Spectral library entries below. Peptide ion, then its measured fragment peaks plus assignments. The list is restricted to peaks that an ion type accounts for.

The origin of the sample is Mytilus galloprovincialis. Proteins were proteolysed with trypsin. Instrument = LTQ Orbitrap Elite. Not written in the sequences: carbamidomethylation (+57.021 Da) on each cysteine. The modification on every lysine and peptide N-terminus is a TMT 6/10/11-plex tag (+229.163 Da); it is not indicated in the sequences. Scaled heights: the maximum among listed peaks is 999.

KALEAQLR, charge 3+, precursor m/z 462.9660
101.070 [213] (immonium Q)
112.087 [108] (immonium R-17)
158.093 [268] (y1-17)
175.119 [961] (y1)
230.170 [999] (tag ion)
271.177 [166] (y2-17)
288.204 [131] (y2)
416.263 [77] (y3)
450.801 [100] (b4^2)
486.319 [94] (b5^2)
487.299 [569] (y4)
616.342 [359] (y5)
729.426 [278] (y6)
800.464 [702] (y7)
971.631 [178] (b5)
How sure: high, 99%

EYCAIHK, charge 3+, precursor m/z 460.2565
102.055 [30] (immonium E)
110.071 [566] (immonium H)
133.043 [197] (immonium C(cam))
136.076 [126] (immonium Y)
230.170 [874] (tag ion)
331.218 [105] (a1)
359.213 [422] (b1)
376.276 [938] (y1)
494.282 [116] (a2)
513.335 [942] (y2)
522.276 [610] (b2)
626.420 [123] (y3)
654.312 [375] (a3)
682.307 [999] (b3)
697.457 [49] (y4)
725.349 [309] (a4)
753.344 [547] (b4)
838.434 [46] (a5)
866.428 [85] (b5)
How sure: high, 99%

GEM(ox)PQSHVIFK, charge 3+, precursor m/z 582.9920
110.071 [874] (immonium H)
230.170 [546] (tag ion)
376.275 [331] (y1)
388.239 [73] (a2)
416.234 [198] (b2)
499.271 [196] (b3-64)
523.344 [546] (y2)
563.270 [434] (b3)
596.323 [48] (b4-64)
636.428 [999] (y3)
724.384 [331] (b5-64)
735.498 [462] (y4)
788.379 [96] (b5)
811.414 [371] (b6-64)
847.419 [63] (a6)
857.399 [65] (b6-18)
872.552 [55] (y5)
875.409 [210] (b6)
1047.535 [37] (b8-64)
1267.733 [39] (y9-64)
How sure: high, 99%

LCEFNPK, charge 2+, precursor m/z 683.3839
230.170 [999] (tag ion)
315.260 [110] (a1)
343.254 [107] (b1)
376.276 [180] (y1)
473.328 [485] (y2)
503.282 [56] (b2)
587.373 [85] (y3)
604.333 [159] (a3)
632.327 [243] (b3)
734.437 [49] (y4)
751.403 [114] (a4)
779.395 [206] (b4)
865.441 [137] (a5)
893.438 [271] (b5)
1023.511 [120] (y6)
How sure: high, 99%